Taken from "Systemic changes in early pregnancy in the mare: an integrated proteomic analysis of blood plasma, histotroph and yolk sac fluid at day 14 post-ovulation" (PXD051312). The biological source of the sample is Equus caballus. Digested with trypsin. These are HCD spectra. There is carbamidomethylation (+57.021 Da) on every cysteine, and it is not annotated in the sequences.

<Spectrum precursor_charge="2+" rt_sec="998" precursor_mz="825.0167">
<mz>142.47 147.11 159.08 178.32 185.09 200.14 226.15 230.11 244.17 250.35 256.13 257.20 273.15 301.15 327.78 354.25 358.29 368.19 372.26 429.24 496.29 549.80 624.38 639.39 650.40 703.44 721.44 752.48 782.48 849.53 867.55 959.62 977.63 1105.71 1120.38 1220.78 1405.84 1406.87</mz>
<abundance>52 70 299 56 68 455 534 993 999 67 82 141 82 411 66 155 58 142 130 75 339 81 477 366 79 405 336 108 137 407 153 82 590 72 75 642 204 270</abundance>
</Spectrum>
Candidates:
- TGAAKPKKPAGAAKKPK, firm, 99%
PTMs: none; Mass error: +2.4 ppm; Intensity explained: 67%; Cleavages seen: 8 of 16; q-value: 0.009; Source protein: H1.2 linker histone, cluster member (H1-2, A0A9L0RHQ8); Position in protein: 123-139; Measured neutral mass: 1648.019 Da
Peak identities:
m/z 147.11: y1
m/z 244.17: y2
m/z 372.26: y3
m/z 867.55: y9
m/z 1220.78: y12
m/z 159.08: b2
m/z 230.11: b3
m/z 301.15: b4
m/z 429.24: b5
m/z 782.48: b8
m/z 639.39: b14++
m/z 703.44: b15++
m/z 226.15: y2-H2O
m/z 354.25: y3-H2O
m/z 273.15: a4
m/z 200.14: int. AK
m/z 257.20: int. KK
m/z 368.19: int. PAGAA
m/z 496.29: int. PAGAAK